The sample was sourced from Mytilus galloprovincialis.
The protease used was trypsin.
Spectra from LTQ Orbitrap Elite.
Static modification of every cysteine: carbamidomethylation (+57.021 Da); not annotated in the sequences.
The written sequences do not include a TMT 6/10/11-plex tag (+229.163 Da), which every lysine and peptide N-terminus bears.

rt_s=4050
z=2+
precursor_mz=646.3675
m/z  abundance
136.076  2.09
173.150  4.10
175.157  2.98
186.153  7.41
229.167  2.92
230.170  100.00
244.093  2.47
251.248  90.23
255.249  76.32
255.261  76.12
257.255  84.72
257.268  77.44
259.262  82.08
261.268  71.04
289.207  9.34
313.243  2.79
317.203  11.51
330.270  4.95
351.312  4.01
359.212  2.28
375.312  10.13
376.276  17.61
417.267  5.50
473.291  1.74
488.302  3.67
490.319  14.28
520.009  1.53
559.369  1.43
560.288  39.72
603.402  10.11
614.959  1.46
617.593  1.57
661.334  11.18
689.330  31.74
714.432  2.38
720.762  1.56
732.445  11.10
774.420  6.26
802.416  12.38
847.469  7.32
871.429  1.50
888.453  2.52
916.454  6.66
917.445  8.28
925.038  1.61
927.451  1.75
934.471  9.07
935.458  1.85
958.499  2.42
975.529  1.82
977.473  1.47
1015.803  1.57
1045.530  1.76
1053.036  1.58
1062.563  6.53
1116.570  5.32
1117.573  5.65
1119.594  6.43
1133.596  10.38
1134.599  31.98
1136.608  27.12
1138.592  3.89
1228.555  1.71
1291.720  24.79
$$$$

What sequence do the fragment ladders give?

The neutral mass of the precursor (m/z 646.3675, 2+) is 1290.720 Da.

The y series is read from the C-terminus and starts from water plus a proton (19.018):
y1 376.276: +357.258 = K(+229.16)
y2 490.319: +114.043 = N
y3 603.402: +113.083 = L/I
y4 732.445: +129.043 = E
y5 847.469: +115.024 = D
y6 975.529: +128.060 = Q
Whole peptide (MH+) minus the last y ion: 316.20 = S with the terminal +229.16

Stepping through the b ions from the N-terminus, beginning from a proton (1.007):
b1 317.203: +316.196 = S with the terminal +229.16
b3 560.288: +243.085 = a gap that could be D + Q, or E + N, or G + W
b4 689.330: +129.042 = E
b5 802.416: +113.086 = L/I
b6 916.454: +114.038 = N
Spacing between the final b ion and MH+ minus water: 357.26 = K(+229.16)

matched_peptide = SQDELNK; calculated_mass = 1290.719 Da. The masses do not tell L from I, so that choice is not read from the ladders.

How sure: 99%
Ions assigned: 376.276 = y1; 490.319 = y2; 603.402 = y3; 732.445 = y4; 847.469 = y5; 975.529 = y6; 317.203 = b1; 560.288 = b3; 689.330 = b4; 802.416 = b5; 916.454 = b6; 473.291 = y2-NH3; 714.432 = y4-H2O; 958.499 = y6-NH3; 289.207 = a1; 417.267 = a2; 661.334 = a4; 774.420 = a5; 1291.720 = precursor; 230.170 = whole tag